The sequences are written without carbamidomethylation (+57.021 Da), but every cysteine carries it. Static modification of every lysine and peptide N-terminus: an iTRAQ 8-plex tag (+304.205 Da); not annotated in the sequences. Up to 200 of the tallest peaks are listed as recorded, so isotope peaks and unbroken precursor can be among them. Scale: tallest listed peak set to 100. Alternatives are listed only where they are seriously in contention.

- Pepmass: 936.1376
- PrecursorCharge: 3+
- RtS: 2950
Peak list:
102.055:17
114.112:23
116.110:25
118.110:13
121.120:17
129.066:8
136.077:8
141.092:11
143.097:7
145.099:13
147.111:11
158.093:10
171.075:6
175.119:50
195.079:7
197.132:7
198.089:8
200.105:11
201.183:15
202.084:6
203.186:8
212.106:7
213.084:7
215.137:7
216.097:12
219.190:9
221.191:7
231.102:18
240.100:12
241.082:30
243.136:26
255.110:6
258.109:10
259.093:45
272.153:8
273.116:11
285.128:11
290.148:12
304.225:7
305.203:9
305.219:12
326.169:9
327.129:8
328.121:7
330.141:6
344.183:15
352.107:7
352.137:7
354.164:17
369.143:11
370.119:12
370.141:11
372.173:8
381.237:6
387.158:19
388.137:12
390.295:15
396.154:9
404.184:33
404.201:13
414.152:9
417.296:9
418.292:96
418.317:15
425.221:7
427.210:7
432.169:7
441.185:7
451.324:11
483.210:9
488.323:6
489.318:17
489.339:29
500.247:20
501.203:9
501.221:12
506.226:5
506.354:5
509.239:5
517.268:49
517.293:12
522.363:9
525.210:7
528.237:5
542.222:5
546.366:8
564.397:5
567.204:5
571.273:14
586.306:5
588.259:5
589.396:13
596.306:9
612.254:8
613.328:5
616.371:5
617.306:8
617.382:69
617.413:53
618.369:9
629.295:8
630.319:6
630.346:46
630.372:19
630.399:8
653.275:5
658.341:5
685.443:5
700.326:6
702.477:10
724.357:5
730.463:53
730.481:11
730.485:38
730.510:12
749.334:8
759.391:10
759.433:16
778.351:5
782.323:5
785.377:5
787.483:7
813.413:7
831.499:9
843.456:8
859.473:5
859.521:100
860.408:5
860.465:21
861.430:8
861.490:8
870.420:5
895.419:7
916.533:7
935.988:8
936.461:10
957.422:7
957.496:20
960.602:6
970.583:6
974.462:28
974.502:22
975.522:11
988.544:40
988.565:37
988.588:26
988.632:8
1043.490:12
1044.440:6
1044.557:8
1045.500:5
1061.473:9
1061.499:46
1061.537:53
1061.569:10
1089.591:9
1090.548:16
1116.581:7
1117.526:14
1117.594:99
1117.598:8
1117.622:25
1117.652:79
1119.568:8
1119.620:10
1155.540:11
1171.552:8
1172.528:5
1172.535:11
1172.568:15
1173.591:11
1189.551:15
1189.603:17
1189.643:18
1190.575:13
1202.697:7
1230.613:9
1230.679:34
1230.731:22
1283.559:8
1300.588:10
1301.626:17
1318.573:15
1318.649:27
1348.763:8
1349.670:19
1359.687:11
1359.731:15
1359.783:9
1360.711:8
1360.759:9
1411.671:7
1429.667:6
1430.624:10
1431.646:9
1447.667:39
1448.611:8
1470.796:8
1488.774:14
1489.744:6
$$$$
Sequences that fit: {"IAQLEEELEEEQSNTELLNDR": "99%"}
Elemental formula: C110[13C]7H192N31[15N]O47 | Intensity explained: 46% | Cleavages seen: 19 of 20 | Protein match: Myosin heavy chain 10 (MYH10, A0ABI7Z1Y0) | Location: 1759-1779 | Order taken from the database: N14-T15
Fragment ions:
175.119 y1
290.148 y2
404.184 y3
517.268 y4
630.346 y5
759.391 y6
974.502 y8
1061.537 y9
1189.603 y10
1318.649 y11
1447.667 y12
974.462 y16++
418.292 b1
489.339 b2
617.382 b3
730.481 b4
859.521 b5
988.565 b6
1117.594 b7
1230.679 b8
1359.731 b9
1488.774 b10
158.093 y1-NH3
273.116 y2-NH3
387.158 y3-NH3
500.247 y4-NH3
613.328 y5-NH3
1171.552 y10-H2O
1172.568 y10-NH3
1300.588 y11-H2O
1429.667 y12-H2O
1430.624 y12-NH3
390.295 a1
589.396 a3
1202.697 a8
198.089 int(QS-H2O)
202.084 int(SN)
215.137 int(LE-CO)
216.097 int(QS)
240.100 int(EQ-H2O)
241.082 int(EE-H2O)
243.136 int(LE)
258.109 int(EQ)
259.093 int(EE)
326.169 int(TEL-H2O)
330.141 int(QSN)
344.183 int(TEL)
388.137 int(EEE)
501.221 int(LEEE)
102.055 immonium E
114.112 reporter
116.110 reporter
118.110 reporter
121.120 reporter

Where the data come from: The sample material stems from Felis catus. Sample conditions: time: 7 days post-infection. Proteins were digested with trypsin. The spectra were recorded on TripleTOF 5600.